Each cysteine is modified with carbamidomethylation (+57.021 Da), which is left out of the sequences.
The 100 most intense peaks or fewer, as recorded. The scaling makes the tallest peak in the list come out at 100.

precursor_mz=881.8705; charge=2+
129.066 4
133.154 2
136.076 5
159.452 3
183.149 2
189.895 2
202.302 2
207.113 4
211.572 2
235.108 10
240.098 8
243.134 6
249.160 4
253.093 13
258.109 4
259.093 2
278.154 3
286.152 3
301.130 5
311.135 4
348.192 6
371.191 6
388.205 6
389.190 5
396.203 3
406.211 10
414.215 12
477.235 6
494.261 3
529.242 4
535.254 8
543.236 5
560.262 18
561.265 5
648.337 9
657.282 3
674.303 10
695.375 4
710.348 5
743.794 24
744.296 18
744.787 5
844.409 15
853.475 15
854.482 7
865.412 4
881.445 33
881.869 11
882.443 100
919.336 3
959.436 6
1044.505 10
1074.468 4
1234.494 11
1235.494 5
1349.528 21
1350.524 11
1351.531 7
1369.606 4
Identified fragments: 560.262 -> y4, 674.303 -> y5, 844.409 -> y7, 959.436 -> y8, 1074.468 -> y9, 1234.494 -> y10, 1349.528 -> y11, 743.794 -> y12++, 414.215 -> b3, 529.242 -> b4, 919.336 -> b7, 286.152 -> y2-NH3, 543.236 -> y4-NH3, 657.282 -> y5-NH3, 396.203 -> b3-H2O, 249.160 -> a2, 881.869 -> precursor++, 253.093 -> internal HD, 301.130 -> internal YH, 136.076 -> Imm-Y, 561.265 -> y4 13C, 744.296 -> y12++ 13C, 1235.494 -> y10 13C, 1350.524 -> y11 13C, 1351.531 -> y11 13C2
Peptide: IYHDCDDGINPCQR
Match probability: 0.99
Chemical formula: C71H107N23O26S2
Precursor error: +3.7 ppm
Intensity explained: 43%
Cleavages seen: 8 of 13
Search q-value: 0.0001
Observed mass: 1761.726 Da

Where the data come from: The enzyme used for digestion was trypsin. Fragmentation by HCD.